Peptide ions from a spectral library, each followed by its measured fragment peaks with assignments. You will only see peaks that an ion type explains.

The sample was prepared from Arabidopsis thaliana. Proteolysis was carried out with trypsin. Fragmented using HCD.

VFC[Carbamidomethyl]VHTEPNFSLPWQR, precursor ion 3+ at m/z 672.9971
BEGIN PEAKS
175.118	10 [y1]
212.102	7 [internal PN]
219.149	15 [a2]
237.134	3 [internal VH]
239.112	2 [internal HT]
247.143	6 [b2]
284.139	7 [internal PW]
286.151	4 [y2-NH3]
293.659	17 [y4(2+)]
303.178	6 [y2]
315.142	2 [internal WQ]
368.158	3 [internal HTE]
397.165	5 [internal C[Carbamidomethyl]VH]
407.176	6 [b3]
412.200	5 [internal PWQ]
472.226	3 [y3-NH3]
489.257	13 [y3]
544.238	2 [internal FC[Carbamidomethyl]VH]
569.286	11 [y4-NH3]
586.310	100 [y4]
615.307	4 [a5]
643.304	6 [b5]
699.393	18 [y5]
726.331	5 [b6-H2O]
744.352	7 [b6]
786.426	33 [y6]
845.392	4 [a7]
855.383	11 [b7-H2O]
873.391	19 [b7]
933.494	9 [y7]
1047.531	5 [y8]
1084.491	14 [b9]
1144.588	14 [y9]
1273.624	4 [y10]
1300.575	5 [b11-H2O]
1374.674	6 [y11]
END PEAKS
How sure: 99%

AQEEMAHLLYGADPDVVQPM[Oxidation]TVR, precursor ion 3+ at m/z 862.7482
BEGIN PEAKS
175.118	24 [y1]
183.077	22 [b2-NH3]
200.104	22 [b2]
312.156	53 [internal PDV]
375.229	25 [y3]
555.326	76 [y5-CH4SO]
619.324	100 [y5]
683.383	40 [y6-CH4SO]
747.382	61 [y6]
782.448	76 [y7-CH4SO]
797.322	30 [b7]
846.450	86 [y7]
910.409	71 [b8]
1023.490	71 [b9]
1093.599	79 [y10-CH4SO]
1157.592	30 [y10]
1158.598	42 [y10+i]
1186.542	40 [b10]
1429.637	50 [b13]
1430.641	63 [b13+i]
END PEAKS
How sure: 99%